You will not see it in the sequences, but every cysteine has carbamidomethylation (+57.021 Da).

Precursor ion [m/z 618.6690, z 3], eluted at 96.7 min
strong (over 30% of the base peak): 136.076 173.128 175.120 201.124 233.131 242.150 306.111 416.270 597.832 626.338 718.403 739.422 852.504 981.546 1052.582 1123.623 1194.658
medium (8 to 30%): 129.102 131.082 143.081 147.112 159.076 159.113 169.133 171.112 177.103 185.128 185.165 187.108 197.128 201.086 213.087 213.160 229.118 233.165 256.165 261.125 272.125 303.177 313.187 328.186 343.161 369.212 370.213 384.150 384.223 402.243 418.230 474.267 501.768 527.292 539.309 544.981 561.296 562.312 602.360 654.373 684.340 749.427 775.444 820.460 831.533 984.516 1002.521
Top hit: SAM[Oxidation]LGALAAAEIISHVGAR (very high)
Calculated mass: 1852.9829 Da
Explained intensity: 64%
Bond coverage: 15 of 18
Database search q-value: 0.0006
Measured neutral mass: 1852.985 Da
Peak assignments:
- 131.082: a2
- 143.081: int AA
- 159.076: b2
- 171.112: int LG
- 173.128: int IS-CO
- 175.120: y1
- 185.128: int AL
- 201.086: int AE
- 201.124: int IS
- 233.131: int M[Oxidation]L-CO
- 242.150: int LGA
- 256.165: int ALA
- 261.125: int M[Oxidation]L
- 272.125: int AAE
- 303.177: y3
- 306.111: b3
- 313.187: int GALA
- 343.161: int AAAE
- 370.213: y7(2+)
- 402.243: y4
- 539.309: y5
- 562.312: y11(2+)
- 597.832: y12(2+)
- 626.338: y6
- 654.373: y13(2+)
- 718.403: y15(2+)
- 739.422: y7
- 852.504: y8
- 981.546: y9
- 1052.582: y10
- 1123.623: y11
- 1194.658: y12

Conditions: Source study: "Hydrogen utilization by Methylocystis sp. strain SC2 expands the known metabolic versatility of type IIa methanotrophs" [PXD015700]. This one is from Methylocystis hydrogenophila. Sample details: strain: SC2; material: cells. The proteins underwent trypsin digestion. Acquisition instrument: Q Exactive.